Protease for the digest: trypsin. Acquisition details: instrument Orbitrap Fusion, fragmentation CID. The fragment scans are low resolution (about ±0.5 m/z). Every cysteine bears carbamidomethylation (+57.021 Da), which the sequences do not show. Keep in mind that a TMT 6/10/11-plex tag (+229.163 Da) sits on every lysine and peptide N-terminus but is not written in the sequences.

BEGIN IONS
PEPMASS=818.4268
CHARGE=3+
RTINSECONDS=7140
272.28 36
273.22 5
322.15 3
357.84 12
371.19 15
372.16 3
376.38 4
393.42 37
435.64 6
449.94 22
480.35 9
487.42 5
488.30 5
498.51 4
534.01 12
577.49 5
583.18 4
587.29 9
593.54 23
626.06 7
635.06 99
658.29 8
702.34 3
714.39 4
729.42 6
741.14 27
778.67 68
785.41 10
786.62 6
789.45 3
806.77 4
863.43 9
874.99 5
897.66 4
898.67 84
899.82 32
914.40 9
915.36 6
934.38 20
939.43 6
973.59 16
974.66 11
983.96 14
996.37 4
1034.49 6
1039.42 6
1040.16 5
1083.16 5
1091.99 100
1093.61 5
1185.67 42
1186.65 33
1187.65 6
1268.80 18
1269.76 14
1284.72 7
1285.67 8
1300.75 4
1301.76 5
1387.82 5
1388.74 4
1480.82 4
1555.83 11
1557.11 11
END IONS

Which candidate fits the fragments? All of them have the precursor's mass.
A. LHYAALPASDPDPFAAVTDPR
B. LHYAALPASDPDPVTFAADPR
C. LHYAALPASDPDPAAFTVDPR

(A)
The b and y ion matches total 34 for A, 28 for B and 30 for C.

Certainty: 0.99
Explained peaks:
272.28: y2
357.84: b4++
393.42: b5++
449.94: b6++
480.35: b2
487.42: y9++
498.51: b7++
534.01: b8++
577.49: b9++
587.29: y5
593.54: y11++
626.06: b10-H2O++
635.06: b10++
658.29: y6
714.39: b4
729.42: y7
741.14: b12++
778.67: y15++
785.41: b5
789.45: b13++
863.43: b14++
898.67: b15++ or b6
934.38: b16++
973.59: y9
974.66: y9 13C
983.96: b17++
1091.99: b19++
1185.67: y11
1186.65: y11 13C
1268.80: b10
1269.76: b10 13C
1300.75: y12
1387.82: y13
1388.74: y13 13C
1480.82: b12
1555.83: y15